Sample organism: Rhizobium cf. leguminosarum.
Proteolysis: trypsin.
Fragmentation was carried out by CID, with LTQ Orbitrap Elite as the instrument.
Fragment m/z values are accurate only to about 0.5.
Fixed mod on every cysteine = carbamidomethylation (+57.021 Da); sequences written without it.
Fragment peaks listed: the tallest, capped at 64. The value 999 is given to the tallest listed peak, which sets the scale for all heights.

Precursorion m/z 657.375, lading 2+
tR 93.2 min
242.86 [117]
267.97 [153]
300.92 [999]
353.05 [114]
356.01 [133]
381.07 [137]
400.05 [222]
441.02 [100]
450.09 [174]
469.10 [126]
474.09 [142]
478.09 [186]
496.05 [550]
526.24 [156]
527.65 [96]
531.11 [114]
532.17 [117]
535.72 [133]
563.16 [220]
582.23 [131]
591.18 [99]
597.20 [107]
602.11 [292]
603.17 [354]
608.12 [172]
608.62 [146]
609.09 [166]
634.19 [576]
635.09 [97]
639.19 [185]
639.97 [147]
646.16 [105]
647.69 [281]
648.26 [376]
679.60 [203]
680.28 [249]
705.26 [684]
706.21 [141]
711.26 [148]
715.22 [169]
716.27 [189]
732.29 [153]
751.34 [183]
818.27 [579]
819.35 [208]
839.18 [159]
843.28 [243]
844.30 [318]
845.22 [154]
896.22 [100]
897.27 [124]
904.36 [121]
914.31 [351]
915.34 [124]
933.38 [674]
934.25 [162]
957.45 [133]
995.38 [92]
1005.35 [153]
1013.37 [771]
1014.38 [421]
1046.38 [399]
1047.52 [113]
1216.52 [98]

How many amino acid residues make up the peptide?
The peptide has 13 residues.

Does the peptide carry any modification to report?
No, none.

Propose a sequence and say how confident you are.
PGILDIAAYVPGK (prob. 0.99)

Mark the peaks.
* 300.92 = y3
* 1013.37 = b10
* 705.26 = y7
* 933.38 = y9
* 818.27 = y8
* 634.19 = y6
* 496.05 = b5
* 1014.38 = b10 iso1
* 1046.38 = y10
* 648.26 = p-H2O^2
* 914.31 = b9
* 680.28 = b7
* 400.05 = y4
* 563.16 = y5
* 819.35 = y8 iso1
* 478.09 = b5-H2O
* 751.34 = b8
* 934.25 = y9 iso1
* 267.97 = b3
* 706.21 = y7 iso1
* 381.07 = b4
* 353.05 = a4 or y7^2
* 1047.52 = y10 iso1
* 896.22 = b9-H2O
* 591.18 = b6-H2O
* 1216.52 = y12
* 635.09 = y6 iso1
* 995.38 = b10-H2O

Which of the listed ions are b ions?
b3, b4, b5, b7, b8, b9 and b10.

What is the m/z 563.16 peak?
That's y5 at m/z 563.16, in other words the last 5 residues (YVPGK), charge 1+.